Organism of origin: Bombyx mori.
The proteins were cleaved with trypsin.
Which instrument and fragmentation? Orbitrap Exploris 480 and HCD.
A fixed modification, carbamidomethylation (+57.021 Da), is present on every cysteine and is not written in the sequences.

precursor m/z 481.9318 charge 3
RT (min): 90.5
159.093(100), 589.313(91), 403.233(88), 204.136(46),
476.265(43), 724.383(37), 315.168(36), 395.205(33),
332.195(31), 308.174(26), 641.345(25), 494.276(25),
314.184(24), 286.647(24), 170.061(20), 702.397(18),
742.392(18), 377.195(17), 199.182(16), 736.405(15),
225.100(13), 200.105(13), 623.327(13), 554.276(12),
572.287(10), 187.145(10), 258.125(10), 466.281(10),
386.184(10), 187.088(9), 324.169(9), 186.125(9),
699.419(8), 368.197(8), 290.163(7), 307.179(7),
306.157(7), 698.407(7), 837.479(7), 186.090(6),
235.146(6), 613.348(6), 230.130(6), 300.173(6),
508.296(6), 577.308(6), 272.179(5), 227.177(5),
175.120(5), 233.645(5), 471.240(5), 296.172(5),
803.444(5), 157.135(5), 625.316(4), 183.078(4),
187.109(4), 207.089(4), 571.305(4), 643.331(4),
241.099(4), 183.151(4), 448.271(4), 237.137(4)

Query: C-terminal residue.
Lysine, i.e. K.

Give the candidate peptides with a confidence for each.
AVHSVFTLWAQGK
ID confidence: 0.99
Next best: none close

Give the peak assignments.
159.093 W immonium; 589.313 y5; 403.233 y4; 204.136 y2; 476.265 b5-H2O; 724.383 b7-H2O; 315.168 y3-NH3; 395.205 b4; 332.195 y3; 308.174 b3; 641.345 b6; 494.276 b5; 314.184 y3-H2O; 286.647 y5-NH3++; 702.397 y6; 742.392 b7; 377.195 b4-H2O; 225.100 internal HS; 200.105 internal AQ; 572.287 y5-NH3; 258.125 internal WA; 466.281 a5; 386.184 internal WAQ; 324.169 internal VHS; 186.125 y2-H2O; 290.163 b3-H2O; 306.157 internal VHS-H2O; 186.090 internal QG; 613.348 a6; 230.130 internal WA-CO; 300.173 internal LW; 272.179 internal LW-CO; 471.240 internal HSVF; 803.444 y7; 187.109 y2-NH3; 207.089 internal HS-H2O; 237.137 internal VH